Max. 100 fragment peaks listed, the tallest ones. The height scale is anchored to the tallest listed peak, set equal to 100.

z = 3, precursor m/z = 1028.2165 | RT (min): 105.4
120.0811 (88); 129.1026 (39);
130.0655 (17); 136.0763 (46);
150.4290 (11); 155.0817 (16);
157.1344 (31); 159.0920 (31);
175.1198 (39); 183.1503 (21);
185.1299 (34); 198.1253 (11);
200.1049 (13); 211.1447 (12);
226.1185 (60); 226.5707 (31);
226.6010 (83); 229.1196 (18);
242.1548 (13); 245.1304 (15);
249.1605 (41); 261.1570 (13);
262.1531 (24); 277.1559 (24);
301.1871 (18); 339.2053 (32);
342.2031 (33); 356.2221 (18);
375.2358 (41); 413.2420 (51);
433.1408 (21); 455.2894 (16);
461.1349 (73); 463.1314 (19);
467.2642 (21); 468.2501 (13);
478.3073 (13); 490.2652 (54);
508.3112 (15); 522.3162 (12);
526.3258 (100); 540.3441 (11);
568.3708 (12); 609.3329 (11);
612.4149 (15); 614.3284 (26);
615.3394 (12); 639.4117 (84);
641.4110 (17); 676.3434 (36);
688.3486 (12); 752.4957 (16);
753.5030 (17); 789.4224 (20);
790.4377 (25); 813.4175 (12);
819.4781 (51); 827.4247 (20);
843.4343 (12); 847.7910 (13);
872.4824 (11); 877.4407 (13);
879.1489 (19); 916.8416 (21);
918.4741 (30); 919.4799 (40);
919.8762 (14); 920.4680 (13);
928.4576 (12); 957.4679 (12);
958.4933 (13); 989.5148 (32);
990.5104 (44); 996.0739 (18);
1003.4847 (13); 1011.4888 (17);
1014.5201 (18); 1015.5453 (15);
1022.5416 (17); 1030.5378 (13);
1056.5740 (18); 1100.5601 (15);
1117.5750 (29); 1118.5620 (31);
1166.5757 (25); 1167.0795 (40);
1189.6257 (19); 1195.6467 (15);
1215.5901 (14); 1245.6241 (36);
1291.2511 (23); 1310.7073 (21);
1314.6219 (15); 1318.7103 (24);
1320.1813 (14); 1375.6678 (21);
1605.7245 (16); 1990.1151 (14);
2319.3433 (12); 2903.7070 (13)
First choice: AIVELLIPQLQFLDDEGAQAELWDLSR
P(correct): 0.99
Modifications: none; Precursor neutral mass: 3081.628 Da; Order taken from the database: A1-I2, V3-E4, P8-E16, G17-A18
Annotated peaks: [(120.0811, "immonium F"), (157.1344, "a2"), (159.0920, "immonium W"), (175.1198, "y1"), (185.1299, "b2"), (262.1531, "y2"), (339.2053, "int IPQ"), (342.2031, "int IVE"), (356.2221, "int ELL"), (375.2358, "y3"), (413.2420, "b4"), (455.2894, "int IVEL"), (467.2642, "int PQLQ"), (490.2652, "y4"), (508.3112, "b5-H2O"), (526.3258, "b5"), (639.4117, "b6"), (676.3434, "y5"), (752.4957, "b7"), (789.4224, "y6"), (918.4741, "y7"), (989.5148, "y8"), (1022.5416, "precursor-NH3 3+"), (1117.5750, "y9"), (1245.6241, "y11")]

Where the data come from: Source organism: Arabidopsis thaliana. Recorded for this sample: strain: Col-0; genotype: wild type; treatment: 15N metabolic labelling. Digestion was done with trypsin. Fragmentation by HCD; spectra measured on Orbitrap Exploris 240.